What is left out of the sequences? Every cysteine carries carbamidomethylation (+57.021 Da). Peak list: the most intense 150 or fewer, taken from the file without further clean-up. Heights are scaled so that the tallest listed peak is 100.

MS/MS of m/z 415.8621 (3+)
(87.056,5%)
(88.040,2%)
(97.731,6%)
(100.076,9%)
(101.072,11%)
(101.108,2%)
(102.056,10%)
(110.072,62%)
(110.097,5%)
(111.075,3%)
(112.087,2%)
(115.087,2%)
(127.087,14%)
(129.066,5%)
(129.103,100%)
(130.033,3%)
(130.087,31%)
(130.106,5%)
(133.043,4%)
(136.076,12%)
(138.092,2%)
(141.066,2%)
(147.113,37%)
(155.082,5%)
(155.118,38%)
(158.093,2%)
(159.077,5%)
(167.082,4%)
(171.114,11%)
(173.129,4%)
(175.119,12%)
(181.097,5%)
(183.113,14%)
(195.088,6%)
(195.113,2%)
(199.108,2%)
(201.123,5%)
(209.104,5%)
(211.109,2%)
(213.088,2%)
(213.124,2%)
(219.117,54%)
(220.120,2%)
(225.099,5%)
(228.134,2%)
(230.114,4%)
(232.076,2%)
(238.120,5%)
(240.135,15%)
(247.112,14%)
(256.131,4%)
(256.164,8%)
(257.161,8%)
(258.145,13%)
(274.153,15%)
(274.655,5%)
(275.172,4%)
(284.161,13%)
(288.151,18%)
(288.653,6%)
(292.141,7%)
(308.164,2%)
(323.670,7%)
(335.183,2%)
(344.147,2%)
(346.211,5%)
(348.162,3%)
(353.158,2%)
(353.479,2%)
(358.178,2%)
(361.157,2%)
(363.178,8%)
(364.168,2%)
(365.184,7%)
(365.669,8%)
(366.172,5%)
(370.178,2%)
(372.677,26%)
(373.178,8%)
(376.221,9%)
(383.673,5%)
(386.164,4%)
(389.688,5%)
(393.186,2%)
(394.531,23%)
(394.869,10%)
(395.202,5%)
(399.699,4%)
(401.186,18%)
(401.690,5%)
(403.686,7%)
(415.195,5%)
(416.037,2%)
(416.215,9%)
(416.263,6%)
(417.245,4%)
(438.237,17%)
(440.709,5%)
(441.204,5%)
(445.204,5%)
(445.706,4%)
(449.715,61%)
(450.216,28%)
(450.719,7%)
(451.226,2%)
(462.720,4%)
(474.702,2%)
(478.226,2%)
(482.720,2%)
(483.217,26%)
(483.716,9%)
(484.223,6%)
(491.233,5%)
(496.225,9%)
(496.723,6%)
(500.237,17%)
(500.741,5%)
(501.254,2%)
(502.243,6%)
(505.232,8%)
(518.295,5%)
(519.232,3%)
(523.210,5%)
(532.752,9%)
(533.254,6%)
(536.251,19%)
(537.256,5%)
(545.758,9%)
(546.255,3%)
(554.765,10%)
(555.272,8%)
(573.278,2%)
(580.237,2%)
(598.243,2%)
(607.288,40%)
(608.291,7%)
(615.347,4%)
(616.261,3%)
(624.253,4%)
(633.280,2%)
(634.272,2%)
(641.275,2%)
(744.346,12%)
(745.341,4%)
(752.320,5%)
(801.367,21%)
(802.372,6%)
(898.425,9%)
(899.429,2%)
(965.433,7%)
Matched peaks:
ion	m/z
y1+ +K	147.113
y2+ +Q	275.172
y2++	138.092
y3+ +T	376.221
y4+ +C	536.251
y5+ +A	607.288
y6+ +H	744.346
y6++	372.677
y7+ +G	801.367
y7++	401.186
y8+ +P	898.425
y8++	449.715
y9++ +T	500.237
b2+ +M[Oxidation]V	247.112
b3+ +T	348.162
y1-H2O+	129.103
y1-NH3+	130.087
y2-H2O+	257.161
y2-NH3+	258.145
y6-NH3++	364.168
y8-H2O++	440.709
y8-NH3++	441.204
y9-H2O++	491.233
b2-CH4SO+	183.113
b3-CH4SO+	284.161
b5-CH4SO+	438.237
a2+	219.117
prec-CH4SO+++	394.531
internal PG-CO	127.087
internal PG	155.082
internal TP-CO	171.114
internal VT-CO	173.129
internal TP-H2O	181.097
internal GH	195.088
internal TP	199.108
internal VT	201.123
internal HA	209.104
internal TQ	230.114
internal AC	232.076
internal TPG-H2O	238.120
internal TPG	256.131
internal PGH	292.141
internal PGHA	363.178
internal TPGH	393.186
internal PGHAC	523.210
internal PGHACT	624.253
Q immonium	101.072
K immonium	101.108
H immonium	110.072
C(cam) immonium	133.043
H immonium 13C	111.075
y1-H2O+ 13C	130.106
a2+ 13C	220.120
y6++ 13C	373.178
y7++ 13C	401.690
y8++ 13C	450.216
y8++ 13C2	450.719
y9++ 13C	500.741
y4+ 13C	537.256
y5+ 13C	608.291
y7+ 13C	802.372
y8+ 13C	899.429
Best hit: M[Oxidation]VTPGHACTQK (99%)
Modifications: oxidation on M1
Elemental formula: C50H84N16O17S2
Calculated monoisotopic mass: 1244.5642 Da
Precursor mass error: +0.2 ppm
Bond coverage: 9 of 10
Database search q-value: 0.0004
Neutral mass: 1244.564 Da
Order not fixed by the main ion series: M1-V2

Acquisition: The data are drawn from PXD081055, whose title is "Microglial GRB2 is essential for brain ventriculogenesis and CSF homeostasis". The origin of the sample is Mus musculus. Sample conditions: material: whole brain; genotype: microglia-specific Grb2 knockout (Cx3cr1-Cre Grb2 fl/fl); health: hydrocephalus. Digestion enzyme: trypsin. Spectra were acquired by HCD fragmentation; the instrument was Q Exactive Plus.